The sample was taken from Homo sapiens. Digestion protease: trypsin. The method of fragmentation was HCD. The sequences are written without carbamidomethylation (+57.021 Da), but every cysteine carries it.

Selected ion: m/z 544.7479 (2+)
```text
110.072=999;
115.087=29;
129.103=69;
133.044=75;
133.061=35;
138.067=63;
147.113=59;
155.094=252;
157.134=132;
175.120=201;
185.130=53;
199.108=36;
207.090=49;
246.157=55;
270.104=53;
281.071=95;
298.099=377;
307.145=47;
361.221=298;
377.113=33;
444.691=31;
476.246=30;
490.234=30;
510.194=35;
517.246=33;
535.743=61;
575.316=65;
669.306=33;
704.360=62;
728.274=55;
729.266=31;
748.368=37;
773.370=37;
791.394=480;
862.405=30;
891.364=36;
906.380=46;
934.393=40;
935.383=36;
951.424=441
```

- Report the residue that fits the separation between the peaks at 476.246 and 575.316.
  The spacing comes out at 99.070. That corresponds to valine (V), residue mass 99.068.

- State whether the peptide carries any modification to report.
  Yes. Modification entry: deamidation on Q4.

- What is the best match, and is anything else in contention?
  {"HCSQ[+0.9840]VDSVR": "99%"}

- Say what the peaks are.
  110.072	immonium H
791.394	y_7
951.424	y_8
298.099	b_2
361.221	y_3
175.120	y_1
133.044	immonium C(cam)
575.316	y_5
704.360	y_6
535.743	precursor-H2O^2
728.274	b_6
270.104	a_2
934.393	y_8-NH3
377.113	int CSQ[+0.9840]
476.246	y_4